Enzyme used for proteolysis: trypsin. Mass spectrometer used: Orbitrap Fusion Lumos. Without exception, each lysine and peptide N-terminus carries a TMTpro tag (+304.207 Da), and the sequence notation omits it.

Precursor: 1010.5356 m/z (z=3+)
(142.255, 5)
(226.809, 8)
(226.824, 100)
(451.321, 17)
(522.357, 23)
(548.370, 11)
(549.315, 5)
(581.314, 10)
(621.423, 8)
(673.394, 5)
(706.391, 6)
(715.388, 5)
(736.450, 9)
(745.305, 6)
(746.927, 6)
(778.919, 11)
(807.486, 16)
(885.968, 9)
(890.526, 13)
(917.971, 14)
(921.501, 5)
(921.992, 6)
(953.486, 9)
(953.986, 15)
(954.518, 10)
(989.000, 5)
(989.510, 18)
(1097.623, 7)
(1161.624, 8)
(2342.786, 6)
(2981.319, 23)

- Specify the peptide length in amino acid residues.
  Length: 22 residues.

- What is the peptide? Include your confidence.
  #1 RPDLM(+15.99)IDGPLQYDAAVM(+15.99)ADVAK, 99%

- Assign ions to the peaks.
  451.321 [y1], 522.357 [y2], 581.314 [b7(2+)], 621.423 [y3], 673.394 [b3], 736.450 [y4], 778.919 [b11(2+)], 807.486 [y5], 890.526 [y6-64], 917.971 [b13(2+)], 953.486 [b14(2+)], 953.986 [b14(2+) 13C], 954.518 [y6], 989.000 [b15(2+)], 1097.623 [b7-64], 1161.624 [b7]

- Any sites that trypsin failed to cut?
  No.

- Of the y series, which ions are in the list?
  y1, y2, y3, y4, y5 and y6.

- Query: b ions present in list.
  b3, b7, b11, b13, b14 and b15.